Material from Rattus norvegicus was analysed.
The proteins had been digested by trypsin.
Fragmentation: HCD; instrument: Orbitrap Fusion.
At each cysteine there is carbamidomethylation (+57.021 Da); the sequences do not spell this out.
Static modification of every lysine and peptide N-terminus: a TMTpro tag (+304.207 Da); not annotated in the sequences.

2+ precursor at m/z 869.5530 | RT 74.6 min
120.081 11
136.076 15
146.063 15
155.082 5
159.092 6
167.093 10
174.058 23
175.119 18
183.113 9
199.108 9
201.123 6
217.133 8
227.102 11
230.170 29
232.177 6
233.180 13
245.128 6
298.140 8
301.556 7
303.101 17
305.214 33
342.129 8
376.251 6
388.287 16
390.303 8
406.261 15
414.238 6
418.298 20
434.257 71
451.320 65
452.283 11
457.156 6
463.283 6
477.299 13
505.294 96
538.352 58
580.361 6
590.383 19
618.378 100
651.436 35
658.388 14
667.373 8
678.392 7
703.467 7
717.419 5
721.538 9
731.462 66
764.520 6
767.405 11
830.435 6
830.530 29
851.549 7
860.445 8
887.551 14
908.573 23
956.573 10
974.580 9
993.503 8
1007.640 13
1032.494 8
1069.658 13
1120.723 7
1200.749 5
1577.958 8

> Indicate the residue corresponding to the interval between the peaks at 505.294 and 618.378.
The spacing of 113.084 matches leucine or isoleucine (L/I), whose residue mass is 113.084.

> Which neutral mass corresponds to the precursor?
1737.091 Da, calculated as (m/z − 1.00728) × 2.

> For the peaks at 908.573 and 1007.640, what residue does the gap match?
The interval measures 99.067 and matches valine (V), residue mass 99.068.

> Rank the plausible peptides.
EAIIVGSIISK
Reliability: 0.99

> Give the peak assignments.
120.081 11 unassigned
136.076 15 unassigned
146.063 15 unassigned
155.082 5 unassigned
159.092 6 unassigned
167.093 10 unassigned
174.058 23 unassigned
175.119 18 unassigned
183.113 9 int. SI-H2O
199.108 9 unassigned
201.123 6 int. SI
217.133 8 unassigned
227.102 11 unassigned
230.170 29 unassigned
232.177 6 unassigned
233.180 13 unassigned
245.128 6 unassigned
298.140 8 unassigned
301.556 7 unassigned
303.101 17 unassigned
305.214 33 cleaved tag
342.129 8 unassigned
376.251 6 unassigned
388.287 16 unassigned
390.303 8 unassigned
406.261 15 a1
414.238 6 unassigned
418.298 20 unassigned
434.257 71 b1
451.320 65 y1
452.283 11 unassigned
457.156 6 unassigned
463.283 6 unassigned
477.299 13 a2
505.294 96 b2
538.352 58 y2
580.361 6 unassigned
590.383 19 a3
618.378 100 b3
651.436 35 y3
658.388 14 unassigned
667.373 8 unassigned
678.392 7 unassigned
703.467 7 a4
717.419 5 unassigned
721.538 9 unassigned
731.462 66 b4
764.520 6 y4
767.405 11 unassigned
830.435 6 unassigned
830.530 29 b5
851.549 7 y5
860.445 8 unassigned
887.551 14 b6
908.573 23 y6
956.573 10 b7-H2O
974.580 9 b7
993.503 8 unassigned
1007.640 13 y7
1032.494 8 unassigned
1069.658 13 b8-H2O
1120.723 7 y8
1200.749 5 b9
1577.958 8 unassigned

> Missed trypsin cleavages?
No, none.

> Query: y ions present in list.
y1, y2, y3, y4, y5, y6, y7 and y8.